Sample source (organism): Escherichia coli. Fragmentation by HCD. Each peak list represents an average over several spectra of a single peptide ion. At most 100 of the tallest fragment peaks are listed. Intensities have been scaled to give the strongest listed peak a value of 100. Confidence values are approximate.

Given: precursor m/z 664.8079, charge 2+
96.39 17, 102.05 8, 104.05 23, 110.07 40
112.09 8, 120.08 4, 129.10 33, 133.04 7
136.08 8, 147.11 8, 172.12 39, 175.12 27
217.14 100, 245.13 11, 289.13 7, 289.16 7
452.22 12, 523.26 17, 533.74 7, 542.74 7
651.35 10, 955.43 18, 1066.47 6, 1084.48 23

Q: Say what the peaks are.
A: 175.12 [y1]; 289.16 [y2]; 452.22 [y3]; 523.26 [y4]; 651.35 [y5]; 955.43 [y8]; 1084.48 [y9]; 542.74 [y9++]; 245.13 [b2]; 1066.47 [y9-H2O]; 533.74 [y9-H2O++]; 217.14 [a2]; 289.13 [int. C[Carbamidomethyl]K]; 102.05 [immonium E]; 104.05 [immonium M]; 112.09 [immonium R-NH3]; 133.04 [immonium C(cam)]; 136.08 [immonium Y]

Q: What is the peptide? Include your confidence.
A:
1. MIEGSC[Carbamidomethyl]KAYNR (high, 99%)

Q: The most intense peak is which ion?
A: Peak at m/z 217.14, assigned a2: the first 2 residues (MI), charge 1+, minus CO.

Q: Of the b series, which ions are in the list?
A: b2.

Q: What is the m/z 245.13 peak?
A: The peak at m/z 245.13 is b2: the first 2 residues (MI), charge 1+.